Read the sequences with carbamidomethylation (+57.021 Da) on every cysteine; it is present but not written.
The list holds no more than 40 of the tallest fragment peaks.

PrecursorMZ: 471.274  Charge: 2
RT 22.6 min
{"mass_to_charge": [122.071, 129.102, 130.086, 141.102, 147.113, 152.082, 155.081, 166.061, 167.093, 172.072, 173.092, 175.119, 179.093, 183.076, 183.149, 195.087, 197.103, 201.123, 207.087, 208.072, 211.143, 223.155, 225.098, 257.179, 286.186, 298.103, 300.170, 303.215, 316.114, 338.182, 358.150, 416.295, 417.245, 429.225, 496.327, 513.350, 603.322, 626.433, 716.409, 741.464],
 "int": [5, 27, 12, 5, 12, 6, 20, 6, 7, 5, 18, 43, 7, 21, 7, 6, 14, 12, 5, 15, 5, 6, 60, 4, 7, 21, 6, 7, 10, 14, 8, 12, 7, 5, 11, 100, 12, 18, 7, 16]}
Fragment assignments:
y(4) 513.35
y(1) 175.12
b(3)-H2O 298.10
b(2)-H2O 183.08
a(2) 173.09
y(5) 626.43
y(6) 741.46
y(3) 416.30
y(4)-NH3 496.33
b(3) 316.11
int. LP-CO 183.15
y(2) 303.22
y(2)-NH3 286.19
int. LP 211.14
y(4)^2 257.18
Interpretation: EADLPLKR, 0.99
Molecular formula: C41H72N12O13
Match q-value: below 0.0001
Species: Proteus mirabilis
Order taken from the database: E1-A2
Likely also present: SHIWGNVK (2+, m/z 470.75): y(1) 147.11, b(2) 225.10, b(3) 338.18, y(4) 417.25, y(5) 603.32, y(6) 716.41

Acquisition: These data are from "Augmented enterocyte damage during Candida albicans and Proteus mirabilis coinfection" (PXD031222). Organisms in this study: Candida albicans and Proteus mirabilis HI4320. The sample: strain: HI4320; medium: KBM cell culture medium; treatment: none (unconditioned medium); time: 5 h. The peptides result from digestion with trypsin. Acquired on Q Exactive HF.